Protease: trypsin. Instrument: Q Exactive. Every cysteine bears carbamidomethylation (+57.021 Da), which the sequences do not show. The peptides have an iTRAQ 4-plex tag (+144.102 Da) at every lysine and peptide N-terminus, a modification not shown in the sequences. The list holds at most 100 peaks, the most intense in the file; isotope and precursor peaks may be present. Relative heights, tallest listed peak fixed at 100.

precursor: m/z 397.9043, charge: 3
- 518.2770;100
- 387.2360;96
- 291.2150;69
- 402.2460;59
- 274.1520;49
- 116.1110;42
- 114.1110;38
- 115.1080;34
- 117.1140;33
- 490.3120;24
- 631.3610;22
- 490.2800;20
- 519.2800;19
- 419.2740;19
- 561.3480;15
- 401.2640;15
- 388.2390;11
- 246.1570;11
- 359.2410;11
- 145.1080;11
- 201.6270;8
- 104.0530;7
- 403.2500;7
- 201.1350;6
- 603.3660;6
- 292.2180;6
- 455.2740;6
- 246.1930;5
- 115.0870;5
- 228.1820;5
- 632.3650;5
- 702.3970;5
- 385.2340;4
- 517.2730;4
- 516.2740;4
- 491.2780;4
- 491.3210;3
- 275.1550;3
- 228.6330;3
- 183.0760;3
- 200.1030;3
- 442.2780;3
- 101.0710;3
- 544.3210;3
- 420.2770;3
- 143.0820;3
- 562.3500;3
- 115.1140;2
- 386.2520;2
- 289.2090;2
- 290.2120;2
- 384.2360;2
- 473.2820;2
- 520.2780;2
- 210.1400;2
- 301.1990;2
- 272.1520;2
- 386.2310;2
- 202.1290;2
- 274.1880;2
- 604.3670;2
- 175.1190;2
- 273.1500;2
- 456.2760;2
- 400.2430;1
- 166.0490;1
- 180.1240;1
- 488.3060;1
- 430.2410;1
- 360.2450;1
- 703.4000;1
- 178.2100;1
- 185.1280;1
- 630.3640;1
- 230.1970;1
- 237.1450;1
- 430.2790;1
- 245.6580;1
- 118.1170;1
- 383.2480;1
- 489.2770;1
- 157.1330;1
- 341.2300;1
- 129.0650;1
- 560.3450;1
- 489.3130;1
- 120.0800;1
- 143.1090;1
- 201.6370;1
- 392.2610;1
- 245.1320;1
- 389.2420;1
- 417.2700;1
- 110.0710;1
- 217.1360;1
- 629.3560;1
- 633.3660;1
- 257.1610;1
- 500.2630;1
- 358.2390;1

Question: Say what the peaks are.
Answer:
291.22 → y1 +K
419.27 → y2 +Q
210.14 → y2(2+)
490.31 → y3 +A
245.66 → y3(2+)
561.35 → y4 +A
274.15 → b1 +E
387.24 → b2 +I
518.28 → b3 +M
631.36 → b4 +I
702.40 → b5 +A
274.19 → y1-NH3
401.26 → y2-H2O
402.25 → y2-NH3
201.63 → y2-NH3(2+)
473.28 → y3-NH3
237.15 → y3-NH3(2+)
544.32 → y4-NH3
500.26 → b3-H2O
246.16 → a1
359.24 → a2
490.28 → a3
603.37 → a4
115.09 → internal-AA-CO
143.08 → internal-AA
157.13 → internal-IA-CO
185.13 → internal-IA
200.10 → internal-AQ
217.14 → internal-IM-CO
245.13 → internal-IM
101.07 → Imm-Q
104.05 → Imm-M
145.11 → cleaved tag
114.11 → reporter ion
115.11 → reporter ion
115.11 → reporter ion
116.11 → reporter ion
117.11 → reporter ion
118.12 → reporter ion 13C
202.13 → y2-NH3(2+) 13C
275.16 → b1 13C
292.22 → y1 13C
360.25 → a2 13C
388.24 → b2 13C
389.24 → b2 13C2
403.25 → y2-NH3 13C
420.28 → y2 13C
519.28 → b3 13C
562.35 → y4 13C
604.37 → a4 13C
632.37 → b4 13C
633.37 → b4 13C2
703.40 → b5 13C

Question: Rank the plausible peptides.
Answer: EIMIAAQK
Reliability: 99%

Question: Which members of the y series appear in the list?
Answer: y1, y2, y3 and y4.

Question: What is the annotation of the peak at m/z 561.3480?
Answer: At m/z 561.3480: y4, corresponding to the last 4 residues (AAQK), charge 1+.

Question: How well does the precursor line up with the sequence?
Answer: The expected m/z is 397.9052, making the error -2.2 ppm.